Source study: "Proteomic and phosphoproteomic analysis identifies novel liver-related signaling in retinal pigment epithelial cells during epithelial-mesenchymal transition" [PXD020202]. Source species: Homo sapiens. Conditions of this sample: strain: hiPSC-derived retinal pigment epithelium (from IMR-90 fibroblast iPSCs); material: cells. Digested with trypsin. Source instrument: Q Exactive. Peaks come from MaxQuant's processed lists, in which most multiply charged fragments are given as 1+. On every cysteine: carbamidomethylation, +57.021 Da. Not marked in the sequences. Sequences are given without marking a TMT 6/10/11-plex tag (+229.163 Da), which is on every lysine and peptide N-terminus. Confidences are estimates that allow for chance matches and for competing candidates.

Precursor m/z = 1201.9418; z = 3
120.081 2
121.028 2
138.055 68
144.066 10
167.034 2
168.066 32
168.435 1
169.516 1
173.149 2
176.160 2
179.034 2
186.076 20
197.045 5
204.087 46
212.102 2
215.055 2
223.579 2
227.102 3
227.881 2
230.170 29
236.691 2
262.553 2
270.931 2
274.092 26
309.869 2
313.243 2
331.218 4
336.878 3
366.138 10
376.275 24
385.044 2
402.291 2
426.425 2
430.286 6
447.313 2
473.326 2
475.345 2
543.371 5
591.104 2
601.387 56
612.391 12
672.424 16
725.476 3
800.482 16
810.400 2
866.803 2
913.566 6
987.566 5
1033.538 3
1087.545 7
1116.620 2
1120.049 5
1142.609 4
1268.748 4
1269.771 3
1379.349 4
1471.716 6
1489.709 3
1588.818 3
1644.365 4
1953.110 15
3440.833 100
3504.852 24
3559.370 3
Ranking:
* TVLS[Phospho]LFDEEEDKM[Oxidation]EDQNIIQAPQK	0.99
Modifications: phosphorylation on S4 and oxidation on M13
Molecular formula: C145[13C]12H255N33[15N]3O55PS
Precursor mass error: +0.0 ppm
Share of listed intensity explained: 32%
Neutral mass: 3602.804 Da
Stretches of unproven order: S4-D15, Q16-I18, P22-Q23
Peak assignments: 120.081 [imm. F], 230.170 [tag ion], 331.218 [b1], 376.275 [y1], 402.291 [a2], 430.286 [b2], 543.371 [b3], 601.387 [y3], 612.391 [b4-98], 672.424 [y4], 725.476 [b5-98], 800.482 [y5], 913.566 [y6], 987.566 [b7-98], 1116.620 [b8-98], 1268.748 [y9], 1953.110 [y13-64]